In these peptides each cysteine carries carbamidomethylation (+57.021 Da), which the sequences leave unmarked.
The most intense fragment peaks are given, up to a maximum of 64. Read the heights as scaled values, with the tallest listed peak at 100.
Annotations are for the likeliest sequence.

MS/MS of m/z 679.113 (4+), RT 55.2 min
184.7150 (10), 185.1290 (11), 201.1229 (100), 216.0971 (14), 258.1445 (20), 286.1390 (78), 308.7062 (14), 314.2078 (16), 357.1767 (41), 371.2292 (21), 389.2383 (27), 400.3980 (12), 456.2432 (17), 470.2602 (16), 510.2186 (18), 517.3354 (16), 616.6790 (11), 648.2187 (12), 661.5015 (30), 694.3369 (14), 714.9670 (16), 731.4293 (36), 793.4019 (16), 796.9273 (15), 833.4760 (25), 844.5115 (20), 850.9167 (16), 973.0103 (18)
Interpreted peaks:
- 201.1229: b2
- 357.1767: int(NEL)
- 731.4293: y6
- 389.2383: y3
- 371.2292: b4
- 258.1445: y2-H2O
- 844.5115: y7
- 510.2186: b5
- 793.4019: b8
- 314.2078: b3
- 517.3354: y4
- 796.9273: y14^2
- 694.3369: b7
- 216.0971: int(TN)
- 308.7062: y5^2
- 185.1290: int(IA)
Best hit: SILGDIAVLTNGTVFTNELDVKLEK, carrying an aluminium ion in place of three protons (+23.958 Da) at an undetermined site [90%]
Protein's organism: Chaetomium thermophilum

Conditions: The sample was taken from Thermochaetoides thermophila. Conditions of this sample: material: purified mitochondrial complex I. Digest: trypsin. Instrument used: Orbitrap Fusion Lumos. Fragmentation used: HCD.